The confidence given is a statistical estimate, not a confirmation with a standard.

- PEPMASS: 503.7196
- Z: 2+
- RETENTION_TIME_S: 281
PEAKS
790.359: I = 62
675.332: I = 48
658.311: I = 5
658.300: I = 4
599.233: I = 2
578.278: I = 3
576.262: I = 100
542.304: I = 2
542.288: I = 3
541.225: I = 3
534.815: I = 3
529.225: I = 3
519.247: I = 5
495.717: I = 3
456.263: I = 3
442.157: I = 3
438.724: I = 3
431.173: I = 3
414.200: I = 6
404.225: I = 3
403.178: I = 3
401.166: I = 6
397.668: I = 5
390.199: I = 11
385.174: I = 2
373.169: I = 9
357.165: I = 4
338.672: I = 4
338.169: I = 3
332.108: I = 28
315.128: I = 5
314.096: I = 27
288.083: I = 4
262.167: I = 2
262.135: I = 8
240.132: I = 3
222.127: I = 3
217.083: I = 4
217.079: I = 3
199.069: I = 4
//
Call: DTDVGEQKD
P(correct): 99%
Modifications: none
Formula: C39H63N11O20
Monoisotopic mass: 1005.4251 Da
Precursor mass error: -0.4 ppm
Matched intensity: 81%
Backbone bonds with an ion: 5 of 8
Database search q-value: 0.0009
Taxon: Mus musculus
Observed mass: 1005.425 Da
Residues whose order the peaks leave open: D1-T2, Q7-D9
Ions assigned: {"b2-H2O": 199.07, "b2": 217.08, "b3-H2O": 314.10, "int GEQ": 315.13, "b3": 332.11, "y6++": 338.17, "y3-NH3": 373.17, "y3": 390.20, "int DVGE": 401.17, "int VGEQ": 414.20, "b4": 431.17, "y4": 519.25, "y5": 576.26, "b6-H2O": 599.23, "y6-NH3": 658.30, "y6": 675.33, "y7": 790.36}

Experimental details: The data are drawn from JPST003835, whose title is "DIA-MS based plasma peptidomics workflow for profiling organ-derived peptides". The sample originates from Mus musculus. Sample details: material: kidney; extract: endogenous peptide extract. Protease: none. Mass spectrometer: timsTOF HT.